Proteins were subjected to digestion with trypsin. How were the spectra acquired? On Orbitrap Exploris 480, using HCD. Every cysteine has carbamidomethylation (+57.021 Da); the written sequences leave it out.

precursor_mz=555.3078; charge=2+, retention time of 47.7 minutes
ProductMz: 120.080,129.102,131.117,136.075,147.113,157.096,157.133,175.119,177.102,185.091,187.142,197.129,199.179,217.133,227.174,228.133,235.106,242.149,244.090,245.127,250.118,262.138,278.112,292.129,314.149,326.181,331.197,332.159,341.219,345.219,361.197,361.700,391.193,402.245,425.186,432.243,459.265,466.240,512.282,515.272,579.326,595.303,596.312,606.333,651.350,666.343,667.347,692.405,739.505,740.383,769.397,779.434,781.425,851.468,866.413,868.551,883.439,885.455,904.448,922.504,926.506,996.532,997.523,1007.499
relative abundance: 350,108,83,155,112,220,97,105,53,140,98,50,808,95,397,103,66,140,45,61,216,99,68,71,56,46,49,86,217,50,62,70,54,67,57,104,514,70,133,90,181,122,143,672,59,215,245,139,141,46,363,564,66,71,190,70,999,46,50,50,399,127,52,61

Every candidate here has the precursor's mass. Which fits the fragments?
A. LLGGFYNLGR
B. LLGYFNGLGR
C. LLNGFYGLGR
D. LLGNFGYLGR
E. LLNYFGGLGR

E
Tally of matched b and y ions: 9 for A, 6 for B, 8 for C, 5 for D and 11 for E.

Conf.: firm
Explained peaks: imm. F at 120.080, imm. Y at 136.075, y1 at 175.119, a2 at 199.179, b2 at 227.174, internal LN at 228.133, internal NY-CO at 250.118, internal NY at 278.112, b3 at 341.219, y3 at 345.219, internal LNY at 391.193, y4 at 402.245, y5 at 459.265, y6 at 606.333, b5 at 651.350, y7 at 769.397, y8-NH3 at 866.413, y8 at 883.439, y9 at 996.532